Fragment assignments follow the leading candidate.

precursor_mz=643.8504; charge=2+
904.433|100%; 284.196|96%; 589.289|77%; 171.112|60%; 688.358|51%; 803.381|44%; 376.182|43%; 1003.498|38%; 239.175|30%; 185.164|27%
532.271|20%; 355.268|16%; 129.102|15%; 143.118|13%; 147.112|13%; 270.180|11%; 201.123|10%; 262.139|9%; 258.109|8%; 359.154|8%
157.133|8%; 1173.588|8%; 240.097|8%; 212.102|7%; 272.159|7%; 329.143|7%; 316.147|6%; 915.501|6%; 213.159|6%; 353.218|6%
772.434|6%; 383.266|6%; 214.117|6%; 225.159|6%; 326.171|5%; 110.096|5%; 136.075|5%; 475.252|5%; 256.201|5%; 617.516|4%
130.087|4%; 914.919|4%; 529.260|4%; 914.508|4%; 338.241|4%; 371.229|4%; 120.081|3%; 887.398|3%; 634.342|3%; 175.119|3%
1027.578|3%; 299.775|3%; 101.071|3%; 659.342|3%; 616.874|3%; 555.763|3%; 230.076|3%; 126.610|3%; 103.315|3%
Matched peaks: 147.112 (y1), 262.139 (y2), 376.182 (y3), 475.252 (y4), 532.271 (y5), 589.289 (y6), 688.358 (y7), 803.381 (y8), 904.433 (y9), 1003.498 (y10), 1173.588 (y12), 171.112 (b2), 284.196 (b3), 383.266 (b4), 129.102 (y1-H2O), 130.087 (y1-NH3), 359.154 (y3-NH3), 887.398 (y9-NH3), 143.118 (a2), 256.201 (a3), 355.268 (a4), 185.164 (int. LV-CO), 201.123 (int. VT), 213.159 (int. LV), 214.117 (int. VN), 230.076 (int. ND), 270.180 (int. GLV), 316.147 (int. VTD), 329.143 (int. VND), 371.229 (int. GLVT)
Ranked matches:
#1 IGLVTDVGGVNDK | 99%
Mods: none
Formula: C55H95N15O20
Monoisotopic mass: 1285.6878 Da
Cleavages seen: 12 of 12
Neutral mass: 1285.686 Da

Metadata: Proteins were cut into peptides with trypsin. Which instrument? Q Exactive. Processing: isotope clusters collapsed and converted to charge 1; other peaks left as measured.